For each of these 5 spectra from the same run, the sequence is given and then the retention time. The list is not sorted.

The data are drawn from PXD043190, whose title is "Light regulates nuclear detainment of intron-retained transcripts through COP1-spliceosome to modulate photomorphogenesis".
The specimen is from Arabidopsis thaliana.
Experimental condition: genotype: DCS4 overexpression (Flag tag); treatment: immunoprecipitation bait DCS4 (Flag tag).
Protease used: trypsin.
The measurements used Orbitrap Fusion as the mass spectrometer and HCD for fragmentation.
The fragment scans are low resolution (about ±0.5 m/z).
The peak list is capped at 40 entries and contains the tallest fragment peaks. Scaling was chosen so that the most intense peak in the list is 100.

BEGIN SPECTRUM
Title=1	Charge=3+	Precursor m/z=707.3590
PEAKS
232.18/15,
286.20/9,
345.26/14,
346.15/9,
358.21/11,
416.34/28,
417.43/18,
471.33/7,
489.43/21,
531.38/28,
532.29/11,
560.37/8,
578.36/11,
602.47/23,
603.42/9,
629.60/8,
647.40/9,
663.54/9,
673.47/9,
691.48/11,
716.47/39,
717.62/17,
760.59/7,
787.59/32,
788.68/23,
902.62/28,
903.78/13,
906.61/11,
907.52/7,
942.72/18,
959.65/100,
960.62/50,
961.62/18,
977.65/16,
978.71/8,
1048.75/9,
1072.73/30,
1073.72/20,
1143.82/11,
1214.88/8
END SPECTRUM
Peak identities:
ion	m/z
y10	959.65
y10 13C	960.62
y7	716.47
y8	787.59
y11	1072.73
y9	902.62
y5	531.38
y4	416.34
y6	602.47
b9^2	489.43
y11 13C	1073.72
y7 13C	717.62
b9	977.65
y2	232.18
y3	345.26
y9 13C	903.78
y12 or b11-H2O	1143.82
b5	578.36
y5 13C	532.29
b6	691.48
b8	906.61
y6 13C	603.42
a3	286.20
b6-H2O	673.47
b10	1048.75
y13	1214.88
b5-H2O	560.37
b9 13C	978.71
b8 13C	907.52
y10-H2O^2	471.33
Ranked matches:
1. LAETYLSQAALGDANADAIGR - confident
RT (min): 56.1

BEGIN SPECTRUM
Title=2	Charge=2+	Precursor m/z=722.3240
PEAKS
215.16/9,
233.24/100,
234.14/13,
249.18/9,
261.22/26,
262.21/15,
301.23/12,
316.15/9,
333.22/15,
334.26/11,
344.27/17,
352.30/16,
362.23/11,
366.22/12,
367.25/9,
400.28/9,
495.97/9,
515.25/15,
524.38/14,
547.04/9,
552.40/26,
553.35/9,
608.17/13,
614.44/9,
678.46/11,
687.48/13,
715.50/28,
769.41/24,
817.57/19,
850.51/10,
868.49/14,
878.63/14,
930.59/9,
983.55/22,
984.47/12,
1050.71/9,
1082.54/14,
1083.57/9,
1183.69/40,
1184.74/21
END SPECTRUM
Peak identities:
ion	m/z
a2	233.24
y10	1183.69
b2	261.22
y6	769.41
y8	983.55
y10 13C	1184.74
b3-H2O	344.27
y7	868.49
y9	1082.54
y8 13C	984.47
b3	362.23
y7-H2O	850.51
y2	249.18
y9 13C	1083.57
Ranked matches:
1. FLTVDVHYYGDD - confident
RT (min): 55.5

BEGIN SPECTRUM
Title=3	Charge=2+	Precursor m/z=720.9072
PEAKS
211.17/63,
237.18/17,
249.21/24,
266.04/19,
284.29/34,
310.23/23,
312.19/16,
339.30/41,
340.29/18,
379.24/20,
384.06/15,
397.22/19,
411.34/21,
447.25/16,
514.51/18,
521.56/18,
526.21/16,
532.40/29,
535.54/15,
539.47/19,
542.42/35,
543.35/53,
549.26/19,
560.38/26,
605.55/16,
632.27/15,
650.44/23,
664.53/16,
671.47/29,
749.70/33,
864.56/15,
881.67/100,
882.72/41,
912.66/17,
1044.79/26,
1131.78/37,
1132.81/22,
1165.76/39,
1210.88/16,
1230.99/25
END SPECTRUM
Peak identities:
ion	m/z
y8	881.67
b2	211.17
y5	543.35
y8 13C	882.72
y10	1131.78
b5-H2O	542.42
a5	532.40
y6	671.47
y9	1044.79
b5	560.38
y11	1230.99
b3	310.23
y10 13C	1132.81
b4-H2O	379.24
b4	397.22
b11^2	605.55
y12^2	664.53
y8-NH3	864.56
Ranked matches:
1. LPVSYPLKPVDVN - confident
RT (min): 53.3

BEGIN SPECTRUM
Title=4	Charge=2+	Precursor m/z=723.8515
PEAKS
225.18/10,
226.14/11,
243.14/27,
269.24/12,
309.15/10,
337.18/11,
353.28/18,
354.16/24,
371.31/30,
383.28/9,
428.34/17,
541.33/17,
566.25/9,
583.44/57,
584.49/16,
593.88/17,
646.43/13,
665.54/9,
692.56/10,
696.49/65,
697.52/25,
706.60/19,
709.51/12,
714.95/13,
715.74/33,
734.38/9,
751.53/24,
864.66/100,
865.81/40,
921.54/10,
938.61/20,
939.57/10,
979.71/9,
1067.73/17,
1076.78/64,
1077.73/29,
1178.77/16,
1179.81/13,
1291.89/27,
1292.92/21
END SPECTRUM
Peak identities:
ion	m/z
y8	864.66
y6	696.49
y10	1076.78
b5	583.44
y8 13C	865.81
b3	371.31
y10 13C	1077.73
b12	1291.89
b2	243.14
y6 13C	697.52
b7	751.53
b3-NH3	354.16
b12 13C	1292.92
b3-H2O	353.28
b5 13C	584.49
b11	1178.77
b12^2	646.43
b11 13C	1179.81
prec-H2O^2	714.95
y2	269.24
b2-NH3	226.14
b2-H2O	225.18
y3	383.28
b7-NH3	734.38
b5-NH3	566.25
y9	979.71
Ranked matches:
1. KNQPDPAPSENLH - confident
RT (min): 24.5

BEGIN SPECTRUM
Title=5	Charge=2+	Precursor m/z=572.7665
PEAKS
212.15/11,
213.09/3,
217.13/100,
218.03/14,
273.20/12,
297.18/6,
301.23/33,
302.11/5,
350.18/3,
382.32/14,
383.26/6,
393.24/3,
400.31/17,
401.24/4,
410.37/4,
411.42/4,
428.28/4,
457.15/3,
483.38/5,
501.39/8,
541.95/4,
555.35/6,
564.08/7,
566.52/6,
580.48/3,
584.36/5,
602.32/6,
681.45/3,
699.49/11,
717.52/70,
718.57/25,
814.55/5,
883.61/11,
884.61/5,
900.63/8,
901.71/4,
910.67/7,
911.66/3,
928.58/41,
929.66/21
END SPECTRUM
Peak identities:
ion	m/z
y2	217.13
b6	717.52
b8	928.58
b2	301.23
b6 13C	718.57
b8 13C	929.66
b3	400.31
b3-H2O	382.32
a2	273.20
b6-H2O	699.49
b4	501.39
a8	900.63
b8-H2O	910.67
b5	602.32
b5-H2O	584.36
b7	814.55
b4-H2O	483.38
y4	428.28
b3 13C	401.24
y4-H2O	410.37
b8-H2O 13C	911.66
Ranked matches:
1. HYVTTDPNPT - confident
RT (min): 27.2